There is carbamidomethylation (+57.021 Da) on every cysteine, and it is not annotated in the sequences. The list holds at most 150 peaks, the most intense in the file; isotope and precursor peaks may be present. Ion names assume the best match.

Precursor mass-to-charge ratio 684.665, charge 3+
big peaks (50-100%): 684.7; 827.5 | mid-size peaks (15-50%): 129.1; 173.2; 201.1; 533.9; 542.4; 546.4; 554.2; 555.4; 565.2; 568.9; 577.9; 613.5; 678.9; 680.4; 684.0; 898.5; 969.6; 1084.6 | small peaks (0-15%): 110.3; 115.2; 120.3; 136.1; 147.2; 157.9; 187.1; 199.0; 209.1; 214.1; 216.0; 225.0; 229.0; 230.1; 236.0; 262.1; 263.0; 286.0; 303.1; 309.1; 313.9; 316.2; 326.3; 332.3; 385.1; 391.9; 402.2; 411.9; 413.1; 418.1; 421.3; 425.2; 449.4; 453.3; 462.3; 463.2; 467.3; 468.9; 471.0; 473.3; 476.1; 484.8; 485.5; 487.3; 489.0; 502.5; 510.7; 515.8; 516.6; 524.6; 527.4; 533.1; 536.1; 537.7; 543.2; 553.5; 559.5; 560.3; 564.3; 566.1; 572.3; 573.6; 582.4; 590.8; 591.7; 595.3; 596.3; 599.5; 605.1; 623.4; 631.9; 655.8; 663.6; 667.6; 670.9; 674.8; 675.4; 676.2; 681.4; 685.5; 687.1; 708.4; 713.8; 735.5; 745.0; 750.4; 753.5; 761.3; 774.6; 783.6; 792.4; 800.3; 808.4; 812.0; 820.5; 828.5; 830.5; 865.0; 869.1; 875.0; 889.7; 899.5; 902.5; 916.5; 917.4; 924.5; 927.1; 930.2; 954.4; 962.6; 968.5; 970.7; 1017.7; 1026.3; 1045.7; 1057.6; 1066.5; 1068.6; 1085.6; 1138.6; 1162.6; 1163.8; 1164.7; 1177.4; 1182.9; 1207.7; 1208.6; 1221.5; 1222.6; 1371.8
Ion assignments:
  120.3 imm. F
  136.1 imm. Y
  173.2 a2
  201.1 b2
  303.1 y2
  316.2 b3
  402.2 y3
  449.4 b8^2
  453.3 b4
  484.8 b9^2
  542.4 b10^2
  554.2 b5
  565.2 y4
  566.1 y4 13C
  568.9 b11-H2O^2
  577.9 b11^2
  613.5 b12^2
  678.9 precursor-H2O^3
  680.4 y5
  681.4 y5 13C
  783.6 b7
  827.5 y6
  828.5 y6 13C
  869.1 y15^2
  898.5 y7
  899.5 y7 13C
  968.5 b9
  969.6 y8
  970.7 y8 13C
  1084.6 y9
  1085.6 y9 13C
Ranking:
  SLDHTKTNADAAFDYVQR	99%
Share of listed intensity explained: 38%; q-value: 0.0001; Order not shown by the fragments: S1-L2, K6-T7, Q17-R18

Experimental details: The sample was taken from Methylorubrum extorquens PA1. The study examines how rare-earth elements such as La3+ regulate methanol dehydrogenases and other proteins in the phyllosphere bacterium Methylobacterium extorquens PA1. Proteomes of bacteria recovered from Arabidopsis thaliana leaves (in planta) were compared with those of bacteria grown on plates, and La3+-regulated proteins were identified in defined media. Sample conditions: strain: PA1; material: bacterial cells; setting: in planta (Arabidopsis thaliana phyllosphere). Proteins were digested with trypsin. Instrument: Orbitrap Fusion, HCD. Fragments were measured at unit resolution, so match them within 0.5 m/z.